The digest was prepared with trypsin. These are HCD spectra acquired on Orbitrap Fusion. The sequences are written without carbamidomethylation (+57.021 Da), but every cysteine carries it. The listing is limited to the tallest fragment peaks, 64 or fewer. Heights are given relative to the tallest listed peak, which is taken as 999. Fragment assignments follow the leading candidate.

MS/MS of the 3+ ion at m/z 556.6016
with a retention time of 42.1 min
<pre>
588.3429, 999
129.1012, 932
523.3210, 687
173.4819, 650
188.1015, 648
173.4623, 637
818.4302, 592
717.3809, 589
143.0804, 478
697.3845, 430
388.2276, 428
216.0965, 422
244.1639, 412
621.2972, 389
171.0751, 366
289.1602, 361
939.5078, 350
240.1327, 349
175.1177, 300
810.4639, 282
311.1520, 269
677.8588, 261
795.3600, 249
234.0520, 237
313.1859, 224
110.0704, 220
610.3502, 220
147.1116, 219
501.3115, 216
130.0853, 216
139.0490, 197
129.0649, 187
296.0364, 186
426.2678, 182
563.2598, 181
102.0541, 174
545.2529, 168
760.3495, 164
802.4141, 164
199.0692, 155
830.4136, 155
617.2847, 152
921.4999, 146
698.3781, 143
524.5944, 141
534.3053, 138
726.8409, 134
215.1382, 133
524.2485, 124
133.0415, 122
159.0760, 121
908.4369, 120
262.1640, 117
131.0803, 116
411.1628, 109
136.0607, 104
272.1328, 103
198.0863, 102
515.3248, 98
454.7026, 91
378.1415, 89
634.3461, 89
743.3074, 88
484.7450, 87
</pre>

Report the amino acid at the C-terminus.
K (lysine).

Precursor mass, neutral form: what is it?
It comes to 1666.783 Da, via (m/z − 1.00728) × 3.

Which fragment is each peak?
102.0541 → imm. E
129.1012 → y1-H2O
130.0853 → y1-NH3
147.1116 → y1
188.1015 → a2
198.0863 → b2-H2O
199.0692 → b2-NH3
216.0965 → b2
244.1639 → y2
262.1640 → y5-H3PO4++
311.1520 → y5++
313.1859 → y3-H3PO4
378.1415 → int. PIS[+79.9663]
411.1628 → y3
426.2678 → y4-H3PO4
523.3210 → y5-H3PO4
524.2485 → y4
534.3053 → y10-H3PO4++
610.3502 → y6-H3PO4
621.2972 → y5
634.3461 → y12-H3PO4++
677.8588 → y13-H3PO4++
697.3845 → y7-H3PO4
726.8409 → y13++
743.3074 → b7-NH3
760.3495 → b7
795.3600 → y7
810.4639 → y8-H3PO4
908.4369 → y8
939.5078 → y9-H3PO4

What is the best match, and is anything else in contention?
NTSAEKELSSPIS[+79.9663]PK
Posterior probability: 99%

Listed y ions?
y1, y2, y3, y4, y5, y7, y8 and y13.

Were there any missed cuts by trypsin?
The peptide has 1, after K6.